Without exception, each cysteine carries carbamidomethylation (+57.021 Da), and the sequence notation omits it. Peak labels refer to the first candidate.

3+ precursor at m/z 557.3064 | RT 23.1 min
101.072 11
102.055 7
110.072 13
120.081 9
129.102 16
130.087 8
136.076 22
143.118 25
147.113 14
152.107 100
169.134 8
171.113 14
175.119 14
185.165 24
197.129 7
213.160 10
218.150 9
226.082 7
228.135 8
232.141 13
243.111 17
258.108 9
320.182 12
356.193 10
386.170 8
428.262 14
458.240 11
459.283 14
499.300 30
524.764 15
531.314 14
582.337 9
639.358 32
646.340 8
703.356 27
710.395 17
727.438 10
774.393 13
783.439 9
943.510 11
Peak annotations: 101.072 = imm Q, 175.119 = y_1, 185.165 = a_2, 213.160 = b_2, 228.135 = int(GGL), 232.141 = y_2, 356.193 = int(INQ), 428.262 = y_3, 499.300 = y_4, 582.337 = y_5-CH4SO, 639.358 = y_6-CH4SO, 646.340 = y_5, 703.356 = y_6, 710.395 = y_7-CH4SO, 774.393 = y_7, 783.439 = b_8
Proposed peptide: VINQLTGGLAGM(ox)AK(cr)GR
Certainty: 99%
Elemental formula: C71H124N22O22S; Calculated monoisotopic mass: 1668.8981 Da; Error: -0.5 ppm; Intensity explained: 40%; Taxon: Escherichia coli

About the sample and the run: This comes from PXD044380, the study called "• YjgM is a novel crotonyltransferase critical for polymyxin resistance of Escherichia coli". Species: Escherichia coli. Recorded for this sample: material: whole-cell protein; genotype: wild type; extract: crotonyl-lysine peptide enrichment. Proteins were cut into peptides with trypsin. Mass spectrometer Q Exactive, fragmentation HCD.